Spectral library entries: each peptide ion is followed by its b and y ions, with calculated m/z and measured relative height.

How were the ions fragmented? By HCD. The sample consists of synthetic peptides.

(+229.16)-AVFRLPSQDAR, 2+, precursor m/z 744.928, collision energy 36
175.12  18 y(1); 246.16  100 y(2); 301.21  8 b(1); 400.28  7 b(2); 547.34  3 b(3); 622.35  12 b(9)++;
657.87  4 b(10)++; 673.33  6 y(6); 703.45  7 b(4); 786.41  5 y(7); 816.53  2 b(5); 1089.58  1 y(9);
1128.67  3 b(8); 1243.70  65 b(9); 1314.74  9 b(10)

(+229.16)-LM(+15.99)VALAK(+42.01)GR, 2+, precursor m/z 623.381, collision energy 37
175.12  55 y(1); 232.14  12 y(2); 343.25  100 b(1); 402.25  9 y(3); 473.28  15 y(4); 490.29  17 b(2);
507.81  1 b(7)++; 586.37  19 y(5); 589.36  12 b(3); 657.40  37 y(6); 660.40  18 b(4); 756.47  27 y(7);
773.48  15 b(5); 844.52  15 b(6); 903.51  11 y(8); 1014.62  4 b(7); 1071.64  5 b(8)

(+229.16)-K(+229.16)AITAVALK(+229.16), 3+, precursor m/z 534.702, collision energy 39
294.22  16 b(1)++; 329.74  53 b(2)++; 330.24  12 y(4)++; 376.28  64 y(1); 386.28  66 b(3)++; 436.80  78 b(4)++;
472.32  100 b(5)++; 472.82  40 y(7)++; 489.36  48 y(2); 521.85  63 b(6)++; 557.37  61 b(7)++; 560.40  73 y(3);
587.43  8 b(1); 613.92  10 b(8)++; 658.47  8 b(2); 659.47  27 y(4); 730.50  19 y(5); 771.55  5 b(3);
831.55  27 y(6); 872.60  6 b(4); 943.63  9 b(5); 944.63  8 y(7); 1015.67  7 y(8); 1042.70  6 b(6);
1113.74  6 b(7); 1226.82  1 b(8)

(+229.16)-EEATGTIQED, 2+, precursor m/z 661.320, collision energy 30
134.04  23 y(1); 263.09  14 y(2); 391.15  18 y(3); 488.26  6 b(2); 559.29  17 b(3); 660.34  18 b(4);
717.36  21 b(5); 818.41  100 b(6); 931.49  61 b(7); 1059.55  34 b(8)

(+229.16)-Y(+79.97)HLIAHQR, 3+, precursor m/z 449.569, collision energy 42
175.12  51 y(1); 220.62  13 y(3)++; 256.14  5 y(4)++; 303.18  20 y(2); 305.63  67 b(2)++; 362.18  4 b(3)++;
440.24  21 y(3); 473.20  56 b(1); 511.27  69 y(4); 610.26  100 b(2); 624.36  37 y(5); 723.34  15 b(3);
737.44  7 y(6); 836.43  4 b(4)

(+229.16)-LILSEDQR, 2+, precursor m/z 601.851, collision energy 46
175.12  38 y(1); 303.18  100 y(2); 343.25  58 b(1); 418.20  3 y(3); 456.34  36 b(2); 569.42  16 b(3);
634.28  3 y(5); 656.45  7 b(4); 747.36  3 y(6); 785.50  2 b(5); 860.45  3 y(7); 900.52  3 b(6)

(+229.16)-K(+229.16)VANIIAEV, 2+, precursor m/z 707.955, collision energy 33
247.13  3 y(2); 318.17  3 y(3); 431.25  1 y(4); 436.29  36 b(4)++; 492.83  99 b(5)++; 549.38  100 b(6)++;
584.89  76 b(7)++; 587.43  3 b(1); 649.42  57 b(8)++; 686.50  2 b(2); 757.53  2 b(3); 871.58  5 b(4);
984.66  6 b(5); 1097.74  4 b(6); 1168.78  2 b(7)

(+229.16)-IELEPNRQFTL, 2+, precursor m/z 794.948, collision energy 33
132.10  1 y(1); 233.15  12 y(2); 343.25  48 b(1); 380.22  3 y(3); 472.30  49 b(2); 508.28  1 y(4);
541.31  30 b(7)++; 585.38  25 b(3); 605.34  11 b(8)++; 664.38  4 y(5); 678.88  18 b(9)++; 714.42  100 b(4);
729.40  25 b(10)++; 778.42  2 y(6); 811.48  1 b(5); 875.47  55 y(7); 925.52  5 b(6); 1004.52  10 y(8);
1117.60  16 y(9); 1246.64  20 y(10)